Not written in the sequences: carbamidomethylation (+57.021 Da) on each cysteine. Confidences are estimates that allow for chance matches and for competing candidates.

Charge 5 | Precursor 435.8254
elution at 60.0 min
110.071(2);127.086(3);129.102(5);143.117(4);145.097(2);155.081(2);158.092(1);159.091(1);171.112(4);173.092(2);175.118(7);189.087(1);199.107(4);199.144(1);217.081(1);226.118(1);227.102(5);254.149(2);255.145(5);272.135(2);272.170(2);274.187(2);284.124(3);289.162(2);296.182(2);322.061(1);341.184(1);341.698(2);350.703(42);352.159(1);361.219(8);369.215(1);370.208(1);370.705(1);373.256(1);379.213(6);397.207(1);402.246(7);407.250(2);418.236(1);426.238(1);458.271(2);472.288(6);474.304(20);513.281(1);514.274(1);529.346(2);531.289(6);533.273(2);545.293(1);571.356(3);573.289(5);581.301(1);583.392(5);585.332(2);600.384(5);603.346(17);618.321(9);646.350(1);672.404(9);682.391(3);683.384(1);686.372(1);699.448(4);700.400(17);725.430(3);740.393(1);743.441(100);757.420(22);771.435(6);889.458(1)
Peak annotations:
418.236 y3 +DRK
533.273 y4 +D
646.350 y5 +L
889.458 y7 +GW
173.092 b3 2+ +TKD
581.301 b5 +VH
129.102 y1-H2O
426.238 b4-H2O
110.071 Imm-H
159.091 Imm-W
Shortlist: {"TKDVHIGPSDHVGWLDDRK": "strong"}
Mods: none; Calculated mass: 2174.0869 Da; Error: +1.7 ppm; Share of listed intensity explained: 4%; Measured neutral mass: 2174.091 Da; Residues the ladder does not order: T1-D3, V4-H5, I6-V12, G13-W14, D17-K19

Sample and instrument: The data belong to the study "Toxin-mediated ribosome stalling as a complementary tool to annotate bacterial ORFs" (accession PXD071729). In terms of species, the sample is from Mycobacterium tuberculosis H37Rv. Protease used: trypsin. The mass spectrometer used for acquisition was Orbitrap Eclipse.